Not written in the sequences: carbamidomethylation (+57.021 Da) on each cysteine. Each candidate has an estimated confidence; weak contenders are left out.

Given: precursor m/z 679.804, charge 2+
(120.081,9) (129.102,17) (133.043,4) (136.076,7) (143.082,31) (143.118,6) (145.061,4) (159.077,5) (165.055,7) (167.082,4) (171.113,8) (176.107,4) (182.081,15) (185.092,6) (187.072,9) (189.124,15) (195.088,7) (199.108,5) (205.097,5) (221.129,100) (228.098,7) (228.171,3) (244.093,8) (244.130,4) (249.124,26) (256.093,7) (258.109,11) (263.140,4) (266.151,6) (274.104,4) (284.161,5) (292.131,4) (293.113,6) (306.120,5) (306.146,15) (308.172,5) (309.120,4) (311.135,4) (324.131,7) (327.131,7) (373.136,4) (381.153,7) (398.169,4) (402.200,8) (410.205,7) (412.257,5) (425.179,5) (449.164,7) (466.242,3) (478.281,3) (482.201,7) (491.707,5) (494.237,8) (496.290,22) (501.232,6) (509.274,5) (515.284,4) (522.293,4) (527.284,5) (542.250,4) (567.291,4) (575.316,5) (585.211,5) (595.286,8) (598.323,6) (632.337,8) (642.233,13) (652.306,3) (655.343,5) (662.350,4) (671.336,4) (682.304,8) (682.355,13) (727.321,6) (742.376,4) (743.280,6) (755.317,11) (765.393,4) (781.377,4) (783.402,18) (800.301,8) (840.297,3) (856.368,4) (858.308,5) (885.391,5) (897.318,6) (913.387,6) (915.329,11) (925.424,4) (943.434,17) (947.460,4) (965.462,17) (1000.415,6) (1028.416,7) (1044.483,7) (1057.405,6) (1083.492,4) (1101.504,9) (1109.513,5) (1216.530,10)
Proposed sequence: AADGTCTGEHGIGL
Chance of being right: 0.99
Chemical formula: C54H87N17O22S
Backbone bonds with an ion: 9 of 13
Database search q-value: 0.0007
Organism: Caenorhabditis elegans
Observed mass: 1357.593 Da
Annotation: y2 189.12 | y5 496.29 | y7 682.36 | y8 783.40 | y9 943.43 | y10 1044.48 | y11 1101.50 | y12 1216.53 | b2 143.08 | b3 258.11 | b11 1057.41 | y2-H2O 171.11 | y8-H2O 765.39 | y9-H2O 925.42 | y11-H2O 1083.49 | y11-H2O(2+) 542.25 | b5-H2O 398.17 | internal ADG 244.09 | internal DGT-H2O 256.09 | internal DGT 274.10 | internal GEH-H2O 306.12 | internal HGI 308.17 | internal GEH 324.13 | internal GEHG 381.15 | internal TGEH 425.18 | immonium C(cam) 133.04

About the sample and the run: The biological material was derived from Caenorhabditis elegans. Sample conditions: strain: syp-4::ha(ie29); gfp::cosa-1(meIs8); genotype: HA-tagged SYP-4, GFP-tagged COSA-1; material: meiotic nuclei from germline; time: young adult (48 hours after L1); medium: peptone-enriched nematode growth medium with E. coli OP50; treatment: bait: anti-HA antibody (SYP-4::HA); extract: anti-HA immunoprecipitation, in-gel digestion. The proteins underwent chymotrypsin digestion.